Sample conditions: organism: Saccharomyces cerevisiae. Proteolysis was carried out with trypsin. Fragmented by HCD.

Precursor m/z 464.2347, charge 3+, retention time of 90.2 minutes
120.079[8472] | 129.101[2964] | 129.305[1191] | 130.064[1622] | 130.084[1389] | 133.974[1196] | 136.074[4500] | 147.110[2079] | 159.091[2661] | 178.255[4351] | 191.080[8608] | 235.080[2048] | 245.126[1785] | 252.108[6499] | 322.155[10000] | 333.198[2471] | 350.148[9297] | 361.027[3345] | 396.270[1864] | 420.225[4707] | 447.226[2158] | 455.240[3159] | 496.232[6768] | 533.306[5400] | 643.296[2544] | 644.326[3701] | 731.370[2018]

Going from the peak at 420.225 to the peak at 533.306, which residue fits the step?
The match is leucine or isoleucine (L/I): gap 113.081, residue mass 113.084.

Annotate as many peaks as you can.
147.11 = y1 +K, 333.20 = y2 +W, 420.23 = y3 +S, 533.31 = y4 +L, 252.11 = b2 +NH, 496.23 = b4 +PF, 643.30 = b5 +F, 322.16 = b5²⁺, 129.10 = y1-H2O, 130.08 = y1-NH3, 731.37 = y6-NH3, 235.08 = b2-NH3, 120.08 = imm(F), 159.09 = imm(W)

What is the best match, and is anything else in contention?
NHPFFSQLSWK (99%)

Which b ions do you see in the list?
b2, b4 and b5.

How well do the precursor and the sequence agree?
The calculated m/z is 464.2349, so the error is -0.5 ppm.

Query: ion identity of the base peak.
The m/z 322.155 peak is b5²⁺, meaning the first 5 residues (NHPFF), charge 2+.